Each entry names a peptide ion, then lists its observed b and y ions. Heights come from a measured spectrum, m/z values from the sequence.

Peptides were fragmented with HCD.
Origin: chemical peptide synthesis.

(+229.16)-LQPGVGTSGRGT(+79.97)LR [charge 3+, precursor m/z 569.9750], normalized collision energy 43
175.119; 62.01 "y1"
288.203; 27.00 "y2"
343.254; 46.00 "b1"
471.313; 100.00 "b2"
591.843; 3.00 "b10++"
625.387; 45.00 "b4"
724.456; 6.00 "b5"
781.477; 6.00 "b6"
882.525; 2.00 "b7"
969.557; 3.00 "b8"

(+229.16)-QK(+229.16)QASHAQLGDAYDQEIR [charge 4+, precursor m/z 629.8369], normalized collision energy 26
175.119; 6.00 "y1"
288.203; 9.00 "y2"
380.229; 14.00 "b6+++"
403.908; 14.00 "b7+++"
412.201; 5.00 "y6++"
446.595; 100.00 "b8+++"
484.289; 66.99 "b9+++"
501.311; 7.00 "b5++"
503.296; 33.01 "b10+++"
541.639; 73.00 "b11+++"
545.304; 11.00 "y4"
565.318; 52.98 "b12+++"
569.840; 30.00 "b6++"
590.286; 7.00 "y10++"
605.359; 31.01 "b7++"
619.672; 8.00 "b13+++"
658.014; 18.01 "b14+++"
660.331; 18.99 "y5"
669.388; 16.00 "b8++"
743.715; 10.00 "b16+++"
823.394; 18.99 "y6"
847.473; 7.00 "b12++"
894.432; 15.00 "y7"
1009.458; 10.00 "y8"
1066.480; 33.01 "y9"
1179.564; 16.00 "y10"

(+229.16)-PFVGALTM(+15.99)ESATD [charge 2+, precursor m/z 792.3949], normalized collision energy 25
235.092; 43.99 "y2"
306.130; 7.00 "y3"
393.162; 9.00 "y4"
474.291; 14.00 "b2"
522.204; 5.00 "y5"
573.360; 23.00 "b3"
630.381; 6.00 "b4"
701.418; 40.99 "b5"
770.287; 10.00 "y7"
814.502; 100.00 "b6"
915.550; 68.02 "b7"
1062.586; 22.00 "b8"
1191.628; 30.00 "b9"
1278.660; 23.00 "b10"
1349.697; 18.99 "b11"

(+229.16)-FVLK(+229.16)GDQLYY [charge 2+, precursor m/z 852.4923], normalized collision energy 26
345.145; 3.00 "y2"
377.239; 10.00 "b1"
476.307; 8.00 "b2"
502.339; 2.00 "b5++"
559.852; 81.98 "b6++"
586.287; 3.00 "y4"
589.391; 5.00 "b3"
623.882; 29.00 "b7++"
680.424; 79.00 "b8++"
761.955; 100.00 "b9++"
946.649; 3.00 "b4"
1115.593; 5.00 "y7"
1118.697; 5.00 "b6"
1228.677; 6.00 "y8"
1246.756; 1.00 "b7"
1327.746; 6.00 "y9"
1359.840; 2.00 "b8"

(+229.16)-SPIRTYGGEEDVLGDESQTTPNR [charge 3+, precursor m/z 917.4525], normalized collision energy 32
175.119; 8.00 "y1"
289.162; 2.00 "y2"
317.202; 14.00 "b1"
342.224; 3.00 "b4++"
386.215; 16.00 "y3"
392.748; 2.00 "b5++"
487.262; 5.00 "y4"
502.790; 2.00 "b7++"
527.339; 3.00 "b3"
531.301; 3.00 "b8++"
588.310; 8.00 "y5"
595.822; 10.00 "b9++"
660.343; 12.00 "b10++"
716.369; 5.00 "y6"
717.857; 100.00 "b11++"
767.391; 37.99 "b12++"
803.401; 17.00 "y7"
823.933; 29.00 "b13++"
852.444; 7.00 "b14++"
909.957; 38.99 "b15++"
932.443; 27.00 "y8"
974.479; 11.00 "b16++"
1017.995; 5.00 "b17++"
1047.470; 11.00 "y9"
1082.024; 4.00 "b18++"
1104.492; 38.99 "y10"
1132.548; 4.00 "b19++"
1183.072; 3.00 "b20++"
1217.576; 31.01 "y11"
1288.619; 6.00 "b22++"
1316.644; 18.01 "y12"
1431.671; 6.00 "y13"
1434.706; 8.00 "b11"
1533.775; 4.00 "b12"

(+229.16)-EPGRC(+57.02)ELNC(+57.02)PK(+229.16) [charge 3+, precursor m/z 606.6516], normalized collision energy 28
237.168; 7.00 "y2++"
317.183; 2.00 "y3++"
335.198; 14.00 "b4++"
359.213; 56.98 "b1"
376.276; 20.00 "y1"
415.213; 3.00 "b5++"
456.266; 2.00 "b2"
473.328; 77.00 "y2"
479.734; 18.01 "b6++"
513.287; 7.00 "b3"
536.276; 2.00 "b7++"
593.298; 12.00 "b8++"
633.359; 20.00 "y3"
669.388; 2.00 "b4"
673.313; 11.00 "b9++"
681.845; 1.00 "y9++"
730.371; 100.00 "y10++"
747.402; 18.99 "y4"
860.486; 11.00 "y5"
958.461; 2.00 "b6"
989.529; 4.00 "y6"
1071.545; 3.00 "b7"
1149.559; 5.00 "y7"
1185.588; 5.00 "b8"
1345.619; 2.00 "b9"

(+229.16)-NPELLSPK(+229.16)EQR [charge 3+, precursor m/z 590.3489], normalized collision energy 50
175.119; 39.99 "y1"
303.178; 38.99 "y2"
344.213; 100.00 "b1"
432.220; 5.00 "y3"
441.266; 9.00 "b2"
443.769; 3.00 "y5++"
570.308; 72.02 "b3"
683.393; 23.00 "b4"
789.478; 1.00 "y4"
796.477; 5.00 "b5"
883.509; 3.00 "b6"
886.531; 8.00 "y5"
973.563; 8.00 "y6"
1086.647; 5.00 "y7"
1199.731; 3.00 "y8"
1328.774; 1.00 "y9"
1425.826; 1.00 "y10"